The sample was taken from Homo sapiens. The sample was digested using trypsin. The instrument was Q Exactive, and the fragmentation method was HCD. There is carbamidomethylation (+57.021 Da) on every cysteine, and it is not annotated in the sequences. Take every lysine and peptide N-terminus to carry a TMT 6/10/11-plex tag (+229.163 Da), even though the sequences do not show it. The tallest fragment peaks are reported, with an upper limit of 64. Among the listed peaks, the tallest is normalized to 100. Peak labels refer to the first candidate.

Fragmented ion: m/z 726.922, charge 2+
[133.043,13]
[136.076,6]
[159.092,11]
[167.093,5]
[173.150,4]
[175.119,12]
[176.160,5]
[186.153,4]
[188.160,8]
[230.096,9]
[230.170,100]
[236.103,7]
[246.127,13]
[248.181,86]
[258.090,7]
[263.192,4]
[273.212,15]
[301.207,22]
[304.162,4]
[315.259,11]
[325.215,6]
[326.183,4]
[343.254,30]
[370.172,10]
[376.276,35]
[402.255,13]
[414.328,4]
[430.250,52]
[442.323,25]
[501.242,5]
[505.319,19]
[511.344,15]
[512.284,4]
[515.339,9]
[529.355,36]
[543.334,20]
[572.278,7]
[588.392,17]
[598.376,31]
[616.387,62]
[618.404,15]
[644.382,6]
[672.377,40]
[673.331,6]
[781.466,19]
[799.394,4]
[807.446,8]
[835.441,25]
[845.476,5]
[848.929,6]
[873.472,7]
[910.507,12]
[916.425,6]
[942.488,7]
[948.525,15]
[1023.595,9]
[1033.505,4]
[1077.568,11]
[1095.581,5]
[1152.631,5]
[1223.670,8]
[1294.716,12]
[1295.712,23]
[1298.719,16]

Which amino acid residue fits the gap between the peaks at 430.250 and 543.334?
Taking the difference yields 113.084, in agreement with leucine or isoleucine (L/I), residue mass 113.084.

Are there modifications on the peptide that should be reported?
No.

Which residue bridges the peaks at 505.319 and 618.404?
The gap amounts to 113.085; the matching residue is leucine or isoleucine (L/I) at residue mass 113.084.

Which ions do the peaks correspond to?
376.276 is y(1) +K, 505.319 is y(2) +E, 618.404 is y(3) +L, 781.466 is y(4) +Y, 910.507 is y(5) +E, 1023.595 is y(6) +I, 1152.631 is y(7) +E, 301.207 is b(1) +A, 430.250 is b(2) +E, 543.334 is b(3) +I, 672.377 is b(4) +E, 835.441 is b(5) +Y, 948.525 is b(6) +L, 1077.568 is b(7) +E, 273.212 is a(1), 402.255 is a(2), 515.339 is a(3), 644.382 is a(4), 807.446 is a(5), 136.076 is imm. Y, 230.170 is whole tag

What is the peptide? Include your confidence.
{"AEIEYLEK": 0.99}